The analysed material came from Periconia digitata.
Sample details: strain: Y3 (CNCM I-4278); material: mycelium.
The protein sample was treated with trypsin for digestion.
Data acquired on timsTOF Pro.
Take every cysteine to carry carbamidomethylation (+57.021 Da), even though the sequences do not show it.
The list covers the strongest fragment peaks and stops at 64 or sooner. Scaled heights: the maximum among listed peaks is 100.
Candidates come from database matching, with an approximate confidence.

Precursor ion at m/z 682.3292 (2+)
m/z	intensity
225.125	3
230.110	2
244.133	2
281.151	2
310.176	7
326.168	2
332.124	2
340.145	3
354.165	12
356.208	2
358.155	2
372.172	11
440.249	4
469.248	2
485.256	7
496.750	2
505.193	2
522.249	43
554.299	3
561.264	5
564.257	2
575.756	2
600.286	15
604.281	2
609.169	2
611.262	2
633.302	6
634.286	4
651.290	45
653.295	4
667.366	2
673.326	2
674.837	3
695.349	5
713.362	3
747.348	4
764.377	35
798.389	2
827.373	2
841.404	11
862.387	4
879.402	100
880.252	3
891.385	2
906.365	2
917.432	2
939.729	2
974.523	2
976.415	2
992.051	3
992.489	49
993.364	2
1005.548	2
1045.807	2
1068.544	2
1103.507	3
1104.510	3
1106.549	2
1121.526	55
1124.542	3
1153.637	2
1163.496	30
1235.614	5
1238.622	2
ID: EIELDIEPDYK (99%)
Mods: none; Chemical formula: C61H94N12O23; Monoisotopic mass: 1362.6555 Da; Precursor error: -8.5 ppm; Matched intensity: 76%; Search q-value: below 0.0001; Measured neutral mass: 1362.644 Da; Residues whose order the peaks leave open: E1-I2, P8-D9, Y10-K11
Marked peaks: y2 at 310.176; y4 at 522.249; y5 at 651.290; y6 at 764.377; y7 at 879.402; y8 at 992.489; y8 2+ at 496.750; y9 at 1121.526; y9 2+ at 561.264; b3 at 372.172; b4 at 485.256; b5 at 600.286; b6 at 713.362; y6-NH3 at 747.348; y7-NH3 at 862.387; y9-H2O at 1103.507; y9-NH3 at 1104.510; b2-H2O at 225.125; b3-H2O at 354.165; b6-H2O at 695.349; parent-H2O 2+ at 673.326; int ELD-H2O at 340.145; int ELD at 358.155